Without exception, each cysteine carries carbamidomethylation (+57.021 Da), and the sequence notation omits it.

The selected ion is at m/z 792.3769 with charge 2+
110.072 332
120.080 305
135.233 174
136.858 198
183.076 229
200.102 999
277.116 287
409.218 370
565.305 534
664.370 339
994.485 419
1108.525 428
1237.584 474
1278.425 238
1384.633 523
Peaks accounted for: 409.218 = y3, 565.305 = y5, 664.370 = y6, 994.485 = y9, 1108.525 = y10, 1237.584 = y11, 1384.633 = y12, 200.102 = b2, 183.076 = b2-17, 277.116 = internal FE, 120.080 = F immonium
Match: AQFENSNEVGVFSR, probability 99%
Modifications: none; Bond coverage: 7 of 13; Protein's organism: Aspergillus brasiliensis; Neutral mass: 1582.739 Da; Residues the ladder does not order: A1-Q2, S6-E8, G10-V11, F12-R14

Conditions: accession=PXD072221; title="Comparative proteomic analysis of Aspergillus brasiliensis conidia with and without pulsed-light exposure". The sample material stems from Aspergillus brasiliensis CBS 101740. The proteins had been digested by trypsin. Data acquired on Q Exactive HF.